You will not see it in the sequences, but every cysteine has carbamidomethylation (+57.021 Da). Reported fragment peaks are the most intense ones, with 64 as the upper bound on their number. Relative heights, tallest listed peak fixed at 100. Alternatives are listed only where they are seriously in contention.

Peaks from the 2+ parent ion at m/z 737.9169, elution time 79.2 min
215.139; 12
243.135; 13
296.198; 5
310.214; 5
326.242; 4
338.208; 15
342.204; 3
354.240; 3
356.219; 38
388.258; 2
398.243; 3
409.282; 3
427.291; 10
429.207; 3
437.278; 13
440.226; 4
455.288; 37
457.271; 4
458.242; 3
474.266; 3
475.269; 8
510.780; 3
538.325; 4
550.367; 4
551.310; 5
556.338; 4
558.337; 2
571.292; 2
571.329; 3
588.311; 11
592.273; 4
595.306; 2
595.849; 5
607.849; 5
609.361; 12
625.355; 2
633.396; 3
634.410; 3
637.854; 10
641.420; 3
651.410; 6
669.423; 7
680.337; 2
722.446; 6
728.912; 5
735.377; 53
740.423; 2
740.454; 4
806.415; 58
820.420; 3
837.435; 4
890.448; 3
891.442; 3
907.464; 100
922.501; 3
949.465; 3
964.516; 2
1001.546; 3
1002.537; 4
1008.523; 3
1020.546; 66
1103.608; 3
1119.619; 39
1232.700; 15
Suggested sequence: EIIVLTAFNAVER
Chance of being right: 99%
Precursor error: +0.1 ppm
Share of listed intensity explained: 80%
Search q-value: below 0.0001
From protein: Piezo-type mechanosensitive ion channel component (XAT740_LOCUS34957, A0A815M6G6)
Neutral mass: 1473.819 Da
Fragment matches: a(2) at 215.139, b(2) at 243.135, internal IIV at 326.242, b(3)-18 at 338.208, b(3) at 356.219, a(4) at 427.291, b(4)-18 at 437.278, b(4) at 455.288, y(4) at 474.266, y(9)(2+) at 510.780, b(5)-18 at 550.367, y(10)-18(2+) at 551.310, y(5) at 588.311, y(11)-18(2+) at 607.849, a(6) at 641.420, b(6)-18 at 651.410, b(6) at 669.423, b(7)-18 at 722.446, p-18(2+) at 728.912, y(6) at 735.377, b(7) at 740.454, y(7) at 806.415, y(8)-17 at 890.448, y(8) at 907.464, y(9)-18 at 1002.537, y(9) at 1020.546, y(10) at 1119.619, y(11) at 1232.700

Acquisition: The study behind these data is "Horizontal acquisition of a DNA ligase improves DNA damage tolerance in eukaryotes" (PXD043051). Sample source (organism): Adineta vaga. Conditions of this sample: material: whole animal soluble protein extract. Cleaved with trypsin. Data were collected on timsTOF Pro.